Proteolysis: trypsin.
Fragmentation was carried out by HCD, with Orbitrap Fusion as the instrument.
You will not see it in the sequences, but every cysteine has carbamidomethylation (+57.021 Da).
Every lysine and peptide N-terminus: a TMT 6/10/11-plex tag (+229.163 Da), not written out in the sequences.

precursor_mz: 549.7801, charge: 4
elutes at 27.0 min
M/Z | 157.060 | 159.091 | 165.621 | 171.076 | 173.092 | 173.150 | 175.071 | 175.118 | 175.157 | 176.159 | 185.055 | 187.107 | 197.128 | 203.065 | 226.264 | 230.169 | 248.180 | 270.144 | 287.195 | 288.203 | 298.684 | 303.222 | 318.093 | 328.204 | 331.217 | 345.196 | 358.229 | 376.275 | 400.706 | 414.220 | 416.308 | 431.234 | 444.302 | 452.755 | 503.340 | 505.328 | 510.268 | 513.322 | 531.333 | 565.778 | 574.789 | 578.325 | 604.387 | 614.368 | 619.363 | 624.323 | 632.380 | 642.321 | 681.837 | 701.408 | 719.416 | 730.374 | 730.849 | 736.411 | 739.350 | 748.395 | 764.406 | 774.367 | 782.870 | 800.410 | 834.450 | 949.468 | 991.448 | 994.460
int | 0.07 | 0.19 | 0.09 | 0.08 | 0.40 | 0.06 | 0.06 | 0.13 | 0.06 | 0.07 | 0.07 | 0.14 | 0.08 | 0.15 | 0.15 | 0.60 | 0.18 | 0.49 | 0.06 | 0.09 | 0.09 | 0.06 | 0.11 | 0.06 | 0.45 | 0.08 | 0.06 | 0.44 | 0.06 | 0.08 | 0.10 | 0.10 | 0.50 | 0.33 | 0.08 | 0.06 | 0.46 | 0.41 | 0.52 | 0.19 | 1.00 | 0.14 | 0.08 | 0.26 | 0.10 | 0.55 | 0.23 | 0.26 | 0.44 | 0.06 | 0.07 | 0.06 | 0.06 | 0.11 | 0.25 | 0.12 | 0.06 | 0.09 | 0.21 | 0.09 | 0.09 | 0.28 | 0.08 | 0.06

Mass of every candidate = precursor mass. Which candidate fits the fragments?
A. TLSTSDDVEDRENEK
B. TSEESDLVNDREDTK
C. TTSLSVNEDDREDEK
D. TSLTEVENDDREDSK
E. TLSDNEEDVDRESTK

A

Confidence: 99%
Annotated peaks:
mz,ion
574.789,y(7)²⁺
230.169,tag ion
624.323,y(8)²⁺
531.333,b(3)
444.302,b(2)
510.268,y(6)²⁺
331.217,b(1)
681.837,y(9)²⁺
376.275,y(1)
513.322,b(3)-H2O
452.755,y(5)²⁺
949.468,b(7)
614.368,b(4)-H2O
739.350,y(10)²⁺
632.380,b(4)
782.870,y(11)²⁺
565.778,y(7)-H2O²⁺
203.065,int SD
748.395,y(4)
318.093,int SDD
619.363,y(3)
416.308,a(2)
503.340,a(3)
604.387,a(4)
719.416,b(5)
185.055,int SD-H2O
701.408,b(5)-H2O
175.071,int SD-CO
303.222,a(1)